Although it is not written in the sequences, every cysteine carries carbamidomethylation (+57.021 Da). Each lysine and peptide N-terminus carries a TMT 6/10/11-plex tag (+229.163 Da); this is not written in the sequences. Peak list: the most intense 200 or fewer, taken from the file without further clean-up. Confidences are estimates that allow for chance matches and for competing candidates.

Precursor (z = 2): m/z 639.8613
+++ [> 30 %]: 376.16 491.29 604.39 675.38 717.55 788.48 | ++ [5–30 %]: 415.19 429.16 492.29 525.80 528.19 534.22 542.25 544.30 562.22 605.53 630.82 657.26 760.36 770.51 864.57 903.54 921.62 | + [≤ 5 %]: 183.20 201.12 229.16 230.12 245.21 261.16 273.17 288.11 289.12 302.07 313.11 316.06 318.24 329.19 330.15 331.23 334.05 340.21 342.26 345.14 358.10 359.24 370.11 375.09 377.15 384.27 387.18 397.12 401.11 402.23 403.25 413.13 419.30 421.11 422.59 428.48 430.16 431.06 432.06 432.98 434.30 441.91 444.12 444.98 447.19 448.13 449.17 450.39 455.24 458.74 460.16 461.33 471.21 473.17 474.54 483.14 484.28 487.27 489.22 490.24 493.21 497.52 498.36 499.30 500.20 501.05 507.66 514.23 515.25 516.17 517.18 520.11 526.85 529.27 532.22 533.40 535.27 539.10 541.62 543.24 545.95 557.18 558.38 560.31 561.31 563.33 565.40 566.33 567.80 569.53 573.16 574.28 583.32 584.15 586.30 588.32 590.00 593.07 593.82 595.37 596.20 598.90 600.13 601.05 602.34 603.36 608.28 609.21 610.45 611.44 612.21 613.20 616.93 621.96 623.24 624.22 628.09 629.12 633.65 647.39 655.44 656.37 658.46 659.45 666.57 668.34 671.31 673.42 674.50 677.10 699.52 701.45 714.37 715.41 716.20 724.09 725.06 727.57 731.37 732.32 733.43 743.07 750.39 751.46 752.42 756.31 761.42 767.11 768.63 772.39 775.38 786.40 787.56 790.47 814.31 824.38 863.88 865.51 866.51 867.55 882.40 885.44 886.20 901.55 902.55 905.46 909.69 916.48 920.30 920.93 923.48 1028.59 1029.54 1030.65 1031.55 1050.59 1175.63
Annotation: 376.16 = y1; 491.29 = y2; 604.39 = y3; 921.62 = y6; 489.22 = b3; 675.38 = b5; 788.48 = b6; 903.54 = b7; 657.26 = b5-H2O; 770.51 = b6-H2O; 647.39 = a5; 630.82 = p-H2O++; 377.15 = y1 M+1; 492.29 = y2 M+1; 605.53 = y3 M+1; 658.46 = b5-H2O M+1
First choice: AGMEGLDK 0.90
Chemical formula: C49[13C]8H97N11[15N]2O17S
Monoisotopic mass: 1277.7055 Da
Error: +2.0 ppm
Matched intensity: 55%
Cleavages seen: 5 of 7
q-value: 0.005
From protein: DNA polymerase kappa (POLK, Q9UBT6)
Organism: Homo sapiens
Observed mass: 1277.708 Da
Residues the ladder does not order: A1-G2, E4-G5

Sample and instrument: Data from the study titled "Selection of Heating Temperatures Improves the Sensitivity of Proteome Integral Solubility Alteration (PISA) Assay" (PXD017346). Source species: Homo sapiens. Sample details: material: cell line lysate. Proteins were subjected to digestion with trypsin. Instrument: Orbitrap Fusion (fragmentation by CID). Fragment masses are of low resolution, good to about 0.5 m/z.